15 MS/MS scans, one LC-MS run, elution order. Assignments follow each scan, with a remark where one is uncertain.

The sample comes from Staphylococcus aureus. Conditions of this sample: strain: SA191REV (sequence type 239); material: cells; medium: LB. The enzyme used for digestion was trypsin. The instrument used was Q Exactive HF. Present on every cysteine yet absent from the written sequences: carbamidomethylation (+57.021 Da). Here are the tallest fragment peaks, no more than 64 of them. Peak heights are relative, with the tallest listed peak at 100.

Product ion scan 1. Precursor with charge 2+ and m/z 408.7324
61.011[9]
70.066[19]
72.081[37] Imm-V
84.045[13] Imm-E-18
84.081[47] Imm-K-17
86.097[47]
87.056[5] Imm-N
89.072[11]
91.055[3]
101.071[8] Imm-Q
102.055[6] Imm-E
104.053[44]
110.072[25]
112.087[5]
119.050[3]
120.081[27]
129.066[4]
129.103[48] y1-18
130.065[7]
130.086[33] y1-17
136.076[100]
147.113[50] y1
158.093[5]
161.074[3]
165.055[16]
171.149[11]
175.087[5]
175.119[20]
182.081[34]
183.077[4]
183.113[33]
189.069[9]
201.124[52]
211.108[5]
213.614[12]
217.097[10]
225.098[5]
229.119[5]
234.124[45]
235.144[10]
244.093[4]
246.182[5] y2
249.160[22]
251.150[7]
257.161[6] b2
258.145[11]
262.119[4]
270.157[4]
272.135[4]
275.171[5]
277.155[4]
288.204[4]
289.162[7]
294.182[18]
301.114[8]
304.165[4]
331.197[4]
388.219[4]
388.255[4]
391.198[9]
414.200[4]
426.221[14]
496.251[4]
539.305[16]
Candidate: KQAENVK [unlikely, 35%]
Observed mass: 815.450 Da

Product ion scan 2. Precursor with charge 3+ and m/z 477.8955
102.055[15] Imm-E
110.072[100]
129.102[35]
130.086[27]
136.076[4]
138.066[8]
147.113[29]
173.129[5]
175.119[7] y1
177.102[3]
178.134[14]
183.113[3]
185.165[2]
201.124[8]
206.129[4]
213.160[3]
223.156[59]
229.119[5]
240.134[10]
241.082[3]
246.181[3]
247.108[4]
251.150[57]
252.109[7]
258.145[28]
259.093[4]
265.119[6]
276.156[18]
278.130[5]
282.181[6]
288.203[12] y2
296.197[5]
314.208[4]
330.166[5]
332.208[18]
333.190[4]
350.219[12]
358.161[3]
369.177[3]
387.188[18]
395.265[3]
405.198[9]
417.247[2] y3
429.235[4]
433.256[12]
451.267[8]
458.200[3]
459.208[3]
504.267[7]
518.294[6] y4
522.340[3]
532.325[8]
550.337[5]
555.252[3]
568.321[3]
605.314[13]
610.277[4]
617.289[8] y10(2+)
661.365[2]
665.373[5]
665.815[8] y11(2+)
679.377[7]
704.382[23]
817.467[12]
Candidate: TPGREDEETEIR [probable, 90%]
Explained intensity: 8%
From protein: PTS system glucoside-specific EIICBA component (glcB, Q99R97)
Protein positions: 422-433
Observed mass: 1430.665 Da
Probable co-eluting peptide: HLVTVEEK (2+), giving y1 147.113, b2 251.150, y2 276.156, b3 350.219, y3 405.198, b4 451.267, y4 504.267, b5 550.337, y5 605.314, b6 679.377, y6 704.382, y7 817.467

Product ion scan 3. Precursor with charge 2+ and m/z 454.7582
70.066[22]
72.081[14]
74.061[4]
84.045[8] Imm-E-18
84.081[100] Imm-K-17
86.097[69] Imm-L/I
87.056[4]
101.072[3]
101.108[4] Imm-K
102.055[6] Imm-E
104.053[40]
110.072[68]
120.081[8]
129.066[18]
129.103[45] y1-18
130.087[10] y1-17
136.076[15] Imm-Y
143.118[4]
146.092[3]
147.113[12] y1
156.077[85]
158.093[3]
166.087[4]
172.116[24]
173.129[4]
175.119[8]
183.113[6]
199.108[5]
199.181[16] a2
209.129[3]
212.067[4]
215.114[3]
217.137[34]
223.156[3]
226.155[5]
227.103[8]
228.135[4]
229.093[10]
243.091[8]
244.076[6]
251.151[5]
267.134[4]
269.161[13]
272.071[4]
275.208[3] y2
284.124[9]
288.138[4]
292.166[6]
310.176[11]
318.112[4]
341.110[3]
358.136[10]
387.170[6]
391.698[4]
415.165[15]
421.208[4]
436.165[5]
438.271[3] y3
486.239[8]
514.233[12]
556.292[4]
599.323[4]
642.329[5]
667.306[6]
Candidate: LLEDYKK [possible, 40%]
Observed mass: 907.502 Da

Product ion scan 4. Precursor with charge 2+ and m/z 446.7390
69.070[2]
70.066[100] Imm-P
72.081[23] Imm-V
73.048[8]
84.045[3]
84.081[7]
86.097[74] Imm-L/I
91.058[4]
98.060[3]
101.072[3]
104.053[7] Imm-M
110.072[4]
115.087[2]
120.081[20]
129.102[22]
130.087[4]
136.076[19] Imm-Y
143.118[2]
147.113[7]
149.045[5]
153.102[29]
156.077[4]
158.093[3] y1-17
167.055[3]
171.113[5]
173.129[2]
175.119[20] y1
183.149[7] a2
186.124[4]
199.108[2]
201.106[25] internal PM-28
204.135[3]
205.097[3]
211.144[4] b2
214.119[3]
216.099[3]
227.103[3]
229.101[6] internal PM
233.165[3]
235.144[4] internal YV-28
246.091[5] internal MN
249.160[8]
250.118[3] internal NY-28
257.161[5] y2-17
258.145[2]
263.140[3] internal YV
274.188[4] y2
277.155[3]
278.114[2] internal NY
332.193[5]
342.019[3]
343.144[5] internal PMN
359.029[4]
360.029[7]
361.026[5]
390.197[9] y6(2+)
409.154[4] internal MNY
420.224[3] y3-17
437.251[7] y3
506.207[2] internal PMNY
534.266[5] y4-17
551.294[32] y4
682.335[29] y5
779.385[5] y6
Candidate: LPMNYVR [confident, 99%]
Explained intensity: 68%
From protein: Orotate phosphoribosyltransferase (pyrE, P65916)
Protein positions: 88-94
Observed mass: 891.463 Da

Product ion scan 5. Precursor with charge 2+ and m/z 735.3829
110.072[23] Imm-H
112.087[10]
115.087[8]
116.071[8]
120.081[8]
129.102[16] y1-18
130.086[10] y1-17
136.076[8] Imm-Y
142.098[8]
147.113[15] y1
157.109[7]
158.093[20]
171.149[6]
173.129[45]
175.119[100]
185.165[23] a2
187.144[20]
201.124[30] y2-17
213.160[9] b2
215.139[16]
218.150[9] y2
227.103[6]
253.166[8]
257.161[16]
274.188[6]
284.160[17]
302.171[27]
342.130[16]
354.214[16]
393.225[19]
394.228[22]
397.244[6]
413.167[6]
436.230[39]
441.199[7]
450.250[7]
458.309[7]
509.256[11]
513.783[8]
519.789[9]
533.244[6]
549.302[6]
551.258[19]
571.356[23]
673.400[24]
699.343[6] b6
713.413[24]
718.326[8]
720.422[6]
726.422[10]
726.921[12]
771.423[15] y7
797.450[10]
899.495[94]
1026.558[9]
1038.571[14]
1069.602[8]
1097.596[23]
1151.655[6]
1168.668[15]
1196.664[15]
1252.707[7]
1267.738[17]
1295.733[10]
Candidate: VIEGYHPDEVLAK [probable, 90%]
Explained intensity: 16%
Observed mass: 1468.751 Da
Probable co-eluting peptide: SITLRPEGTAAVVR (2+), giving y1 175.119, y2 274.188, b3 302.171, b5 571.356, y7 673.400, b7 797.450, y9 899.495, b10 1026.558, b11 1097.596, b12 1196.664, b13 1295.733

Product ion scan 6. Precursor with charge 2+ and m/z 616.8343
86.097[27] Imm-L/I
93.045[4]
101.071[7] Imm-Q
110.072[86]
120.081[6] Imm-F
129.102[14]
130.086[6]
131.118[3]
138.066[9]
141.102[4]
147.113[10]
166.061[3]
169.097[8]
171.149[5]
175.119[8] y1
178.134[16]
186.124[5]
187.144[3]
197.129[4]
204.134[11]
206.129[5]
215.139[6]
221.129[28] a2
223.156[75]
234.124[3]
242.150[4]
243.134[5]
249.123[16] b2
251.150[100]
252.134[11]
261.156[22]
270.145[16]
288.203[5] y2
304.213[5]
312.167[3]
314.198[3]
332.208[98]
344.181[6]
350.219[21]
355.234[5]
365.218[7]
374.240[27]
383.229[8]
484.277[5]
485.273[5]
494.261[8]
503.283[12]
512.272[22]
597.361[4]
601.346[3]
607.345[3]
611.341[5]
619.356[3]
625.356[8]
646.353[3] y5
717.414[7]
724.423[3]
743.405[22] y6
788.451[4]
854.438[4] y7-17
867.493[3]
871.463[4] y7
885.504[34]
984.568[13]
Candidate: TFIQPTQELR [probable, 90%]
Explained intensity: 14%
From protein: Amidophosphoribosyltransferase (purF, P65831)
Protein positions: 323-332
Observed mass: 1231.654 Da

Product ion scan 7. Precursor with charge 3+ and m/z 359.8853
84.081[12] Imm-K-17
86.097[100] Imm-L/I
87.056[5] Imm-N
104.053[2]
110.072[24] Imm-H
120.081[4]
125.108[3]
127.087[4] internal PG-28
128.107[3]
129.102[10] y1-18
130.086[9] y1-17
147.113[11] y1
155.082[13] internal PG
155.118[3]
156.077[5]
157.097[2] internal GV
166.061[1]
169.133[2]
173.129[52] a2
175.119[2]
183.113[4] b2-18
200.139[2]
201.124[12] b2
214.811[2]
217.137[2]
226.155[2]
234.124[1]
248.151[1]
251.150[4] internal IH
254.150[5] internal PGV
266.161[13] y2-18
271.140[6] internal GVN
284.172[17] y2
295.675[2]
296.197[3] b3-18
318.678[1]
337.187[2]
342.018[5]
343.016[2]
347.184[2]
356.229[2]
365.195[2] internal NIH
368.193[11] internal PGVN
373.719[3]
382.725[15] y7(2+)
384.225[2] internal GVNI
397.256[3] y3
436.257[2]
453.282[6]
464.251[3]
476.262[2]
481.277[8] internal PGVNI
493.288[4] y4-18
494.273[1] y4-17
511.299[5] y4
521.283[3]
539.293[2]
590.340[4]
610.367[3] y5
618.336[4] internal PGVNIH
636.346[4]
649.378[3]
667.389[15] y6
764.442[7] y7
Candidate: LSLPGVNIHK [confident, 99%]
Explained intensity: 83%
Observed mass: 1076.634 Da

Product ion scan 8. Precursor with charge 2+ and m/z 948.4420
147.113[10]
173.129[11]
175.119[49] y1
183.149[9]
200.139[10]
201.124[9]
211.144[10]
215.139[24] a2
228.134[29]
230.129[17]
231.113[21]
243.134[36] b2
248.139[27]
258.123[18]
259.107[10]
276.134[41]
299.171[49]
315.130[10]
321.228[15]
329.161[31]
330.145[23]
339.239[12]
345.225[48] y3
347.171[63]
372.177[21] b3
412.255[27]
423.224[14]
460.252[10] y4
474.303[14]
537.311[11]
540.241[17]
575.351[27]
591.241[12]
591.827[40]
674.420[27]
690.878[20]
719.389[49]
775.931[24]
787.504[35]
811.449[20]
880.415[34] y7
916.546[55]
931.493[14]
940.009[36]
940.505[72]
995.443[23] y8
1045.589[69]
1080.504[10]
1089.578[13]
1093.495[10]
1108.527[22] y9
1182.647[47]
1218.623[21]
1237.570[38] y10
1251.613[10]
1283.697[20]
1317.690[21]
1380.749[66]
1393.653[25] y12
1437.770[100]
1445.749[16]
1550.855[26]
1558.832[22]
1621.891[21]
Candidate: LEEMGVELDYQEDGIR [confident, 99%]
Explained intensity: 19%
From protein: UDP-N-acetylglucosamine 1-carboxyvinyltransferase 1 (murA1, Q931H5)
Protein positions: 270-285
Observed mass: 1894.869 Da
Probable co-eluting peptide: QFALGPTHEELVTSIVR (2+), giving b2 276.134, b3 347.171, y4 474.303, y5 575.351, y6 674.420, y7 787.504, y8 916.546, y9 1045.589, y10 1182.647, y11 1283.697, y12 1380.749, y13 1437.770, y14 1550.855, y15 1621.891

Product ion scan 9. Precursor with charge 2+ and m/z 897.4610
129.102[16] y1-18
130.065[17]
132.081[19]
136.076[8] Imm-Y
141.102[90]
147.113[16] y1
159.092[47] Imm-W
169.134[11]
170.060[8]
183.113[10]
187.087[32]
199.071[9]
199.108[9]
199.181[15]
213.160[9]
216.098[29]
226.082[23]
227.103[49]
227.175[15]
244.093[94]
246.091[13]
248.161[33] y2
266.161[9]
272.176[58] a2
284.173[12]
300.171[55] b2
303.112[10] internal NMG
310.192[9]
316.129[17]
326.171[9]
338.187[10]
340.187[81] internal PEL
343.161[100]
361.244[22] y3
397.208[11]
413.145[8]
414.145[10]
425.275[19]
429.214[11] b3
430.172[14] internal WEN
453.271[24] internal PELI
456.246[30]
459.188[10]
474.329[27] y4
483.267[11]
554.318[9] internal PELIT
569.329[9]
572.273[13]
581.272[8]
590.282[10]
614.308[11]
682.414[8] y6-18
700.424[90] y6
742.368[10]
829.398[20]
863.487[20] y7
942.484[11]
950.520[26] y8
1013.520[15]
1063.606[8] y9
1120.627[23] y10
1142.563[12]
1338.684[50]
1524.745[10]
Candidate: LWENMGLSYPELITK [confident, 99%]
Explained intensity: 40%
From protein: D-alanine--D-alanine ligase (ddl, P63891)
Protein positions: 322-336
Observed mass: 1792.907 Da

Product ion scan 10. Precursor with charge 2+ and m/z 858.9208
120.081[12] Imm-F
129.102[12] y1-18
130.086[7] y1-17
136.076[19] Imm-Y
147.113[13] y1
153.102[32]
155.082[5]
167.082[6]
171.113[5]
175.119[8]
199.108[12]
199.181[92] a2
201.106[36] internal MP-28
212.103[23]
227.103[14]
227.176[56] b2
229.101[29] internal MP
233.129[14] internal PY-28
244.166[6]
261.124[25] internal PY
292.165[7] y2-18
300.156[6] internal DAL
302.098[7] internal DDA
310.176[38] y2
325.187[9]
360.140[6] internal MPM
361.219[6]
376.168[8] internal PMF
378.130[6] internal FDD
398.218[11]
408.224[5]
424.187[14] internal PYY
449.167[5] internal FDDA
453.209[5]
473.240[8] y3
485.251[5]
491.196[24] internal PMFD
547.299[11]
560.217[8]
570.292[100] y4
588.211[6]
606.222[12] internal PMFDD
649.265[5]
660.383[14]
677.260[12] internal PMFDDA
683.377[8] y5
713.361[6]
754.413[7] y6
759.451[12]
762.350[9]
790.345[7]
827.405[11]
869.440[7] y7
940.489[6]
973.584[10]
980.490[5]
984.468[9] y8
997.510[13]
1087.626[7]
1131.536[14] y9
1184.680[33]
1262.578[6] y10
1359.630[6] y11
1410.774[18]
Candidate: IIMPMFDDALPYYK [confident, 99%]
Explained intensity: 65%
From protein: DUF86 domain-containing protein (yutE, A0A0E7MS50)
Protein positions: 105-118
Observed mass: 1715.827 Da
Probable co-eluting peptide: FLHSLDNLGPAPEPNLTVLWSVR (3+), giving y1 175.119, y3 361.219, b3 398.218, b4 485.251, y4 547.299, y5 660.383, b6 713.361, y6 759.451, b7 827.405, b8 940.489, y8 973.584, b9 997.510, y9 1087.626, y10 1184.680, y12 1410.774

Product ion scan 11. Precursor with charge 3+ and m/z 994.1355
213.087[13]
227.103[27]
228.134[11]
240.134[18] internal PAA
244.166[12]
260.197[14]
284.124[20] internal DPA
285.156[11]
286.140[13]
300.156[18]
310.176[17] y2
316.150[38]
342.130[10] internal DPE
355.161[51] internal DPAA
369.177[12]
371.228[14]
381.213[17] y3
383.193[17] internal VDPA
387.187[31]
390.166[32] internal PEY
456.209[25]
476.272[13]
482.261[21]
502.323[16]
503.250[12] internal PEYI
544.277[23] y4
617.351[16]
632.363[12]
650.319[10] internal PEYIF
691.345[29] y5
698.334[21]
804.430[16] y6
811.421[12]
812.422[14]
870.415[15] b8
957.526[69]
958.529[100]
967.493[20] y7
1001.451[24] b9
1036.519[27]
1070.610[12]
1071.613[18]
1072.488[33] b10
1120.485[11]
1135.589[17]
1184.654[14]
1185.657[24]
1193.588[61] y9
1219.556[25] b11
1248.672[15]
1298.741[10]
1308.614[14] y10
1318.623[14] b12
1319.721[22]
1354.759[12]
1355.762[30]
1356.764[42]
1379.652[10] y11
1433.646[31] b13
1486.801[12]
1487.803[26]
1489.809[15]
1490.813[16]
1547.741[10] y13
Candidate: ALEFNGTHMAFVDPAADPEYIFYAYK [confident, 99%]
Explained intensity: 38%
From protein: Probable quinol oxidase subunit 2 (qoxA, Q99V36)
Protein positions: 252-277
Observed mass: 2979.385 Da
Probable co-eluting peptide: TVDALMGLNLPSGVDIEIK (2+), giving y2 260.197, b3 316.150, b4 387.187, y4 502.323, y5 617.351, y9 957.526, y10 1070.610, y11 1184.654, y13 1354.759

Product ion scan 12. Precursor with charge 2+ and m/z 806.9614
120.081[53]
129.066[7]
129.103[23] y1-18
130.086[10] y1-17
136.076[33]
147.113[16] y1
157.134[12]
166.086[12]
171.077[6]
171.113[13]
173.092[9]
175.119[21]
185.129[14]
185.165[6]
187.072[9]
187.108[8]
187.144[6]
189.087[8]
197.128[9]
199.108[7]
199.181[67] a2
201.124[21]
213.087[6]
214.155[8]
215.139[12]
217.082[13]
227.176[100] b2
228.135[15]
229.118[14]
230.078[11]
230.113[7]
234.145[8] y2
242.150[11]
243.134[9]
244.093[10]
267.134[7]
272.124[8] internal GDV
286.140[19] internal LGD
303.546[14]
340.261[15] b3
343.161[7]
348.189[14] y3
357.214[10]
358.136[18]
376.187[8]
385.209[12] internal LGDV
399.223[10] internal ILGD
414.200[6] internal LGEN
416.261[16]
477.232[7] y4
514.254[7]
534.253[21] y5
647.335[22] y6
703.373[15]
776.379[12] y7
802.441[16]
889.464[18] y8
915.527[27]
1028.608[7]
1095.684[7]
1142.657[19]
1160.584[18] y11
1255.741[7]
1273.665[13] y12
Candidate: ILILGDVLELGENSK [confident, 99%]
Explained intensity: 43%
Observed mass: 1611.908 Da

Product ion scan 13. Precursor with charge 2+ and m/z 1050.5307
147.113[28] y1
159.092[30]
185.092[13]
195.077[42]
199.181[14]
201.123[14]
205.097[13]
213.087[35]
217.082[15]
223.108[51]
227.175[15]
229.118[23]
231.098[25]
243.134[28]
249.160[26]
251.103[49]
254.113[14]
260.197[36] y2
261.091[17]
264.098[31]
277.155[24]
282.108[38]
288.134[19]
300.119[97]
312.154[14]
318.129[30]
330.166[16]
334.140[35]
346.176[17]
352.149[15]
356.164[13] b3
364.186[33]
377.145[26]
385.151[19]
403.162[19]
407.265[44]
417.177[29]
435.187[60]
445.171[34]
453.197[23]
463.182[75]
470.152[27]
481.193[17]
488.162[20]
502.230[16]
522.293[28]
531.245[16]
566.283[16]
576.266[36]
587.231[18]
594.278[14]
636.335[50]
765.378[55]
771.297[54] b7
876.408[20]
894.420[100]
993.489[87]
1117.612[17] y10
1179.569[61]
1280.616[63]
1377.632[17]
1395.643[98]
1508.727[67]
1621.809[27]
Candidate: [Gln->pyro-Glu]-QIMEDNGLVQISDEATLLK [probable, 90%]
Explained intensity: 7%
Observed mass: 2099.047 Da

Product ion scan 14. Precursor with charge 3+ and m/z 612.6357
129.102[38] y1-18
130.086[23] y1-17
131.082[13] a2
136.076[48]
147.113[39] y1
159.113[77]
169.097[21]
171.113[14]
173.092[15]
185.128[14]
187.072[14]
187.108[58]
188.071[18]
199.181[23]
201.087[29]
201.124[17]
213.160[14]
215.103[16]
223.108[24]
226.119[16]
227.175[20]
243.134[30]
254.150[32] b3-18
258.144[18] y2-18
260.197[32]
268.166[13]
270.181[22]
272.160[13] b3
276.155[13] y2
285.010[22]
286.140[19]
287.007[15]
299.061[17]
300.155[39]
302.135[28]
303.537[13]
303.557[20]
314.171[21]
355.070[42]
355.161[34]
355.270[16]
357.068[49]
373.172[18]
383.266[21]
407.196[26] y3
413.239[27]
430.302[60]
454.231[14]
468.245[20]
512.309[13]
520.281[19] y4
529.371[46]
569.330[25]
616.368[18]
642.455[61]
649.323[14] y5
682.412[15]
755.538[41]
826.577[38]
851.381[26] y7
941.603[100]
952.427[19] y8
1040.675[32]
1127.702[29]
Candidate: ASLIEAVAETSDELMEK [probable, 90%]
Explained intensity: 17%
Observed mass: 1834.885 Da

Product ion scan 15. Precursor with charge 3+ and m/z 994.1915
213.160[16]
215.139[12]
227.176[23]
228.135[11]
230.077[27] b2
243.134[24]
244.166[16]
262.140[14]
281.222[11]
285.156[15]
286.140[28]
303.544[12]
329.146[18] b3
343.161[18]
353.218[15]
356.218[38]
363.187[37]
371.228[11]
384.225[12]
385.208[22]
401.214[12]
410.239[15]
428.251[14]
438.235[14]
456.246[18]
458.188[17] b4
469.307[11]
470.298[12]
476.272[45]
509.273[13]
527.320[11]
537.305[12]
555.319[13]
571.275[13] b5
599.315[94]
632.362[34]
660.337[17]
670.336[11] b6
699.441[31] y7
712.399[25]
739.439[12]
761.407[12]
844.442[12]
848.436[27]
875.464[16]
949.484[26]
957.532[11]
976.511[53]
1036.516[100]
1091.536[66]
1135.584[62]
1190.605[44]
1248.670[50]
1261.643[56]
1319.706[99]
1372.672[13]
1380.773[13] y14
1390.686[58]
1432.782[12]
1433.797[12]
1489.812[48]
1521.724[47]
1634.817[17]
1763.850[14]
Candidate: DNVELVVMQTTAGEIGVMSGHIPTVAALK [probable, 90%]
Explained intensity: 8%
From protein: ATP synthase epsilon chain (atpC, P63664)
Protein positions: 19-47
Observed mass: 2979.553 Da
Probable co-eluting peptide: VLNGLGIALVSTSEGVITDK (2+), giving b2 213.160, y2 262.140, y3 363.187, b4 384.225, y4 476.272, y6 632.362, y7 761.407, y8 848.436, y9 949.484, y10 1036.516, y11 1135.584, y12 1248.670, y13 1319.706, y14 1432.782, y15 1489.812